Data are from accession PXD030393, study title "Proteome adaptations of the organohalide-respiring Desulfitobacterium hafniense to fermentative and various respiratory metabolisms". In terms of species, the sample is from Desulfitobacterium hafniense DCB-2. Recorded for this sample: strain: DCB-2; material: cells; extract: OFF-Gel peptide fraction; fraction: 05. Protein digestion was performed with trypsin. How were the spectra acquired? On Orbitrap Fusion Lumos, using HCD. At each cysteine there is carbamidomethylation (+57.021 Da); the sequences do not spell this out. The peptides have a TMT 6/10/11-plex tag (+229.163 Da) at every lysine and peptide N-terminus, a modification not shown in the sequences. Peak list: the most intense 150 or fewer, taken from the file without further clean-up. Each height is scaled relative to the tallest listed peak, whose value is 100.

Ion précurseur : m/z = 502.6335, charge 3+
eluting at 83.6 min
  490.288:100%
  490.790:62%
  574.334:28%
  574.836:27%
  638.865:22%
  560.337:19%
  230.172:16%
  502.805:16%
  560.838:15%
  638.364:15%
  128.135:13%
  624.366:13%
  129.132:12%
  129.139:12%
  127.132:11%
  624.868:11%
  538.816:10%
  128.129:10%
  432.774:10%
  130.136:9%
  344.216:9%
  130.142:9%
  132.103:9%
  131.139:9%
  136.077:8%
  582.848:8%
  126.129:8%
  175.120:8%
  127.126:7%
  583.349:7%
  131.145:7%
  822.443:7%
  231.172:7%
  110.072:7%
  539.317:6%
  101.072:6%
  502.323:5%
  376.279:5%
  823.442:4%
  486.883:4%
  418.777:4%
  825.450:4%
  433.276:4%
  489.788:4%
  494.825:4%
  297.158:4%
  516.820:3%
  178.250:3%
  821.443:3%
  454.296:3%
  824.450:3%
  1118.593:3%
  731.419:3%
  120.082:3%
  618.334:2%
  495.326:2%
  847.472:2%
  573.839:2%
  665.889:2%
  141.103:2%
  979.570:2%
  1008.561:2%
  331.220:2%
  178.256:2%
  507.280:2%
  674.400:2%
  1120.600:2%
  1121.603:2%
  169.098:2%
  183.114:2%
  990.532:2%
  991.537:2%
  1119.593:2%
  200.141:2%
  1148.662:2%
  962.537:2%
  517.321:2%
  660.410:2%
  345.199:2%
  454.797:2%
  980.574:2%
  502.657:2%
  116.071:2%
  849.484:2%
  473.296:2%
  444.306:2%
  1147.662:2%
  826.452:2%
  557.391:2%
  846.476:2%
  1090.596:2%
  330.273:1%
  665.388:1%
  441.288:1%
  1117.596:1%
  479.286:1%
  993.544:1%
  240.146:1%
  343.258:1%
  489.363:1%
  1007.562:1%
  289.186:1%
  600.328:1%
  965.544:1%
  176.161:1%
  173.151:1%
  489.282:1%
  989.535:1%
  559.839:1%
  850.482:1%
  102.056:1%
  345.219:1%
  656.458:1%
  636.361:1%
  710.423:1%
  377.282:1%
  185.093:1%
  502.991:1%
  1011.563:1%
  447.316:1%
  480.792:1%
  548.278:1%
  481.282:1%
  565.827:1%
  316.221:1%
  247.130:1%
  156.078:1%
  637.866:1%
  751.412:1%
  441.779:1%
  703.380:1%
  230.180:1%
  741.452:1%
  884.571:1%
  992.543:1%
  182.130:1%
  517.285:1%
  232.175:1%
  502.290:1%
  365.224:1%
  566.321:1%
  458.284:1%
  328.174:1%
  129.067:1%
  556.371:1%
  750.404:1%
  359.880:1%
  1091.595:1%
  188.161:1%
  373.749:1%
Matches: {"NYKDPAQVL": "high, 99%"}
Theoretical neutral mass: 1504.8655 Da; Intensity explained: 63%; Cleavages seen: 8 of 8; Organism: Desulfitobacterium hafniense; Neutral mass: 1504.879 Da; Cleavage: one end was not made by the enzyme; Order not shown by the fragments: none
Fragment annotation:
mz,ion
101.072,imm. Q
126.129,reporter
127.126,reporter
127.132,reporter
128.129,reporter
128.135,reporter
129.132,reporter
129.139,reporter
130.136,reporter
130.142,reporter
131.139,reporter
131.145,reporter
132.103,y1
136.077,imm. Y
141.103,internal PA-CO
169.098,internal PA
230.172,whole tag
231.172,y2
232.175,y2 isotope
297.158,internal PAQ
316.221,a1
344.216,b1
345.219,b1 isotope
432.774,b3++
433.276,b3++ isotope
473.296,internal KD
479.286,a2
481.282,b4-H2O++
490.288,b4++
490.790,b4++ isotope
507.280,b2
538.816,b5++
539.317,b5++ isotope
565.827,b6-NH3++
574.334,b6++
574.836,b6++ isotope
636.361,internal YKD
638.364,b7++
638.865,b7++ isotope
962.537,b4-NH3
979.570,b4
980.574,b4 isotope
1147.662,b6
1148.662,b6 isotope